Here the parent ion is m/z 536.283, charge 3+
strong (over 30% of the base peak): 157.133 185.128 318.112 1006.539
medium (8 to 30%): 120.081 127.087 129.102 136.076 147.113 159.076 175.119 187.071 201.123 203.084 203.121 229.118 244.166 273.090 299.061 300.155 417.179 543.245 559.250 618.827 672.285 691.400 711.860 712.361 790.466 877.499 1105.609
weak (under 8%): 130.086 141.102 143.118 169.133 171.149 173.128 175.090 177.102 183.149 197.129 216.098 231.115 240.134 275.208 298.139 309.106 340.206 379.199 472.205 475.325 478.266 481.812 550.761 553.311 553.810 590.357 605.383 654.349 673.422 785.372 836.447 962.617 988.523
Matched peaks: y_1 at 147.11 | y_2 at 275.21 | y_4 at 475.33 | y_5 at 590.36 | y_6 at 691.40 | y_7 at 790.47 | y_9 at 1006.54 | y_10 at 1105.61 | y_10++ at 553.31 | y_11++ at 618.83 | y_12++ at 654.35 | y_13++ at 711.86 | b_2 at 185.13 | b_3 at 300.16 | y_1-H2O at 129.10 | y_1-NH3 at 130.09 | y_9-H2O at 988.52 | a_2 at 157.13 | int. DA-CO at 159.08 | int. TV-CO at 173.13 | int. AM-CO at 175.09 | int. DA at 187.07 | int. TV at 201.12 | int. AM at 203.08 | int. MV-CO at 203.12 | int. LD at 229.12 | int. MV at 231.12 | int. DAM at 318.11 | int. DAMV at 417.18 | y_10++ isotope at 553.81 | y_13++ isotope at 712.36
Hits:
#1 ALDAMVDTVTDSLKK - 0.99
Modifications: none
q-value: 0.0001
Neutral mass: 1605.827 Da

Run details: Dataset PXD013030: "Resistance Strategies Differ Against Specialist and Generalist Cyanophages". Conditions of this sample: organism: Synechococcus; treatment: cyanophage infection. Digestion enzyme: trypsin. Which instrument and fragmentation? Q Exactive and HCD.